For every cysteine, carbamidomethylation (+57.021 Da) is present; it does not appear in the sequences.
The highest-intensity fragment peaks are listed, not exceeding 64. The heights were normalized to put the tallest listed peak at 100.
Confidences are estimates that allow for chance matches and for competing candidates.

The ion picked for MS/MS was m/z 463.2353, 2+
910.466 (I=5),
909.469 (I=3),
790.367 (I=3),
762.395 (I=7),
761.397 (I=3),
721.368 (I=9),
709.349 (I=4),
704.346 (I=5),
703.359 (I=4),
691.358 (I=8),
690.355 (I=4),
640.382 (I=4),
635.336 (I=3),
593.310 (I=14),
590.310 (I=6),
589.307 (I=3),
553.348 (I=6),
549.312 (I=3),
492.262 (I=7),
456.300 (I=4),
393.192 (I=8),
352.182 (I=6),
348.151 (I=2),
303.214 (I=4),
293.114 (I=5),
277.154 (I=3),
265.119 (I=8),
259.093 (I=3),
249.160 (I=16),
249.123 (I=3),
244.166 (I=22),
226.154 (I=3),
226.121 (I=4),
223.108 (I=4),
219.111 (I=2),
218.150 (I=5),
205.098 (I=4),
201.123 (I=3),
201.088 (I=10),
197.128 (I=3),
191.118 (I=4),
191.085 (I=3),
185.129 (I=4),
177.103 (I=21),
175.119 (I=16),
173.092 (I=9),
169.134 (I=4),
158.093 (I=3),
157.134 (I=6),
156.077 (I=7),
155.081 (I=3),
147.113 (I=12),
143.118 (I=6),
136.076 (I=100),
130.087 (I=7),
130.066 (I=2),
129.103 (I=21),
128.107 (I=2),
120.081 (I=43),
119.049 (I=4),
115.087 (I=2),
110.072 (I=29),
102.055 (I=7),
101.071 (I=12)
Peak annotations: 175.119 (y1 +R) | 393.192 (y3 +SM) | 492.262 (y4 +V) | 593.310 (y5 +T) | 721.368 (y6 +Q) | 205.098 (b2 +GF) | 158.093 (y1-NH3) | 703.359 (y6-H2O) | 704.346 (y6-NH3) | 352.182 (y6-H2O 2+) | 177.103 (a2) | 101.071 (Imm-Q) | 120.081 (Imm-F)
First choice: GFQTVSMR, probability 90%
Modifications: none
Elemental formula: C39H64N12O12S
Monoisotopic mass: 924.4487 Da
Share of listed intensity explained: 28%
Order not shown by the fragments: G1-F2, S6-M7

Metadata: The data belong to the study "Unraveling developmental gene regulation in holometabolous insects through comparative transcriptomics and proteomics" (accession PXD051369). Derived from Bombyx mori. Conditions of this sample: material: whole animal; time: pupa, day 3 post-pupation; stage: pupa. enzyme=trypsin. Spectra were acquired by HCD fragmentation; the instrument was Orbitrap Exploris 480.